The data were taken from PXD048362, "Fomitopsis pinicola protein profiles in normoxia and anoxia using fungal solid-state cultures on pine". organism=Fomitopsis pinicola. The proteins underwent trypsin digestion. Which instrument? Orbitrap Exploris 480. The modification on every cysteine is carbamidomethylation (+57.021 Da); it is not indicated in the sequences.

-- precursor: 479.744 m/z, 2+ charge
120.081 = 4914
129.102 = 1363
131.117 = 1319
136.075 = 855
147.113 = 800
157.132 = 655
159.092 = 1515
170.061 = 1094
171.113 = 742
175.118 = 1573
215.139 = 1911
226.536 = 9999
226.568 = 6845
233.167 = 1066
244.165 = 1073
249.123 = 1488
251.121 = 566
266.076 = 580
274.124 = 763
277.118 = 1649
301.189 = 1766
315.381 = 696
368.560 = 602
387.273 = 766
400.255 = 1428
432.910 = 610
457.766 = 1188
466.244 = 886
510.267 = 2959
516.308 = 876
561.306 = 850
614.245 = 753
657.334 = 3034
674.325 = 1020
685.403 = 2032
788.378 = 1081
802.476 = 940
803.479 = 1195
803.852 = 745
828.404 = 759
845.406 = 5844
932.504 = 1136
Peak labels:
175.118  y1
510.267  y4
657.334  y5
788.378  y6
845.406  y7
171.113  b2
120.081  Imm-F
136.075  Imm-Y
Putative peptide: LGMFTYAR
Confidence: 99%
Calculated monoisotopic mass: 957.4742 Da
Matched intensity: 29%
Cleavages seen: 5 of 7
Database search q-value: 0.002
Neutral mass: 957.473 Da